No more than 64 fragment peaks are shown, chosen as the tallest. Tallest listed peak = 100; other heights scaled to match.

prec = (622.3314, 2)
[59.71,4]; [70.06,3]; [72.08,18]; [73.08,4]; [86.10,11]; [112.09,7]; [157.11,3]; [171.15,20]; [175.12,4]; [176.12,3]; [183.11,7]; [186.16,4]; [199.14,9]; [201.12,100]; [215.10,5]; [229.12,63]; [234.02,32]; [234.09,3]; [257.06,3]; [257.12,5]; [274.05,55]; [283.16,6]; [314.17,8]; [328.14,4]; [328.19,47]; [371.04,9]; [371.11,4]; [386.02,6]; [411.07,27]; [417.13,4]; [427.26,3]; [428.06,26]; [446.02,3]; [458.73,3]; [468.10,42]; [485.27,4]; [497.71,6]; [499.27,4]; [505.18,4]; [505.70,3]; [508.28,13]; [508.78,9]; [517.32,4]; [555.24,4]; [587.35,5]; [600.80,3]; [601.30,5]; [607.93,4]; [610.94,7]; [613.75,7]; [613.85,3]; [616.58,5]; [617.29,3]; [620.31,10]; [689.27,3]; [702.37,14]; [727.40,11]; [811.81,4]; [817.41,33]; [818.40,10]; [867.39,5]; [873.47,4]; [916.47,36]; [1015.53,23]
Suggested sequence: DIVVDDADLLR
Reliability: high, 99%
Molecular formula: C53H90N14O20; Precursor error: +2.1 ppm; Explained intensity: 53%; Backbone bonds with an ion: 5 of 10; Protein's organism: Haloferax mediterranei; Residues the ladder does not order: D1-I2, A7-R11
Fragment matches: 201.12 is a2; 229.12 is b2; 328.19 is b3; 916.47 is y8; 817.41 is y7; 1015.53 is y9; 171.15 is int(VV-CO); 72.08 is V immonium; 702.37 is y6; 508.28 is y9++; 86.10 is L/I immonium; 199.14 is int(VV); 314.17 is int(VVD); 112.09 is R-NH3 immonium; 587.35 is y5; 73.08 is V immonium isotope; 499.27 is y9-H2O++; 417.13 is int(DDAD); 427.26 is b4; 157.11 is y1-H2O; 458.73 is y8++

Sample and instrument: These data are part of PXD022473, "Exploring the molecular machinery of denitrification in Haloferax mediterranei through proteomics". Source species: Haloferax mediterranei ATCC 33500. Recorded for this sample: strain: R-4 (ATCC 33500); material: membrane fraction (detergent micelles); genotype: wild type; treatment: anaerobic with 50 mM nitrate (denitrifying); time: 6 days anaerobic incubation; medium: 20% salt water with 0.5% yeast extract; extract: Triton X-100 solubilised membrane proteins; method: reversed-phase peptide LC, positive ESI QTOF, Auto MS/MS. Cleaved with trypsin. The data were collected using CID fragmentation.